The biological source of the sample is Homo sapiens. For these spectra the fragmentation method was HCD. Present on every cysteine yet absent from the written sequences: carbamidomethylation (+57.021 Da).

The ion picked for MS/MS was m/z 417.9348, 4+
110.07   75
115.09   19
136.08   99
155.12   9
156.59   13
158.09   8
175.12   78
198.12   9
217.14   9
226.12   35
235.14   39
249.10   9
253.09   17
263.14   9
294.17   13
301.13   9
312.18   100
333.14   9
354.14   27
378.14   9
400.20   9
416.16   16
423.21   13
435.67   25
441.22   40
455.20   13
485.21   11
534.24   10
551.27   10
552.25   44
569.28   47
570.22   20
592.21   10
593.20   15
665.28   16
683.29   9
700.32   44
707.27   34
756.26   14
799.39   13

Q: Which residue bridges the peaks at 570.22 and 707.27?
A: The separation is 137.05, consistent with histidine (H) at residue mass 137.06.

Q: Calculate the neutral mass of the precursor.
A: It comes to 1667.710 Da, via (m/z − 1.00728) × 4.

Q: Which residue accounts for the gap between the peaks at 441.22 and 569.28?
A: gap=128.06; residue=glutamine (Q); residue mass=128.06

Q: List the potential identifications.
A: {"PQNDDHYVMQEHR": "99%"}

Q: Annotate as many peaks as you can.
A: 175.12 = y1 +R; 312.18 = y2 +H; 156.59 = y2++; 441.22 = y3 +E; 569.28 = y4 +Q; 700.32 = y5 +M; 799.39 = y6 +V; 400.20 = y6++; 665.28 = y10++; 333.14 = y10++++; 226.12 = b2 +PQ; 570.22 = b5 +NDD; 707.27 = b6 +H; 354.14 = b6++; 435.67 = b7++ +Y; 485.21 = b8++ +V; 158.09 = y1-NH3; 294.17 = y2-H2O; 423.21 = y3-H2O; 551.27 = y4-H2O; 552.25 = y4-NH3; 683.29 = y5-NH3; 198.12 = a2; 235.14 = int YV-CO; 253.09 = int DH; 263.14 = int YV; 301.13 = int HY; 416.16 = int DHY; 110.07 = Imm-H; 136.08 = Imm-Y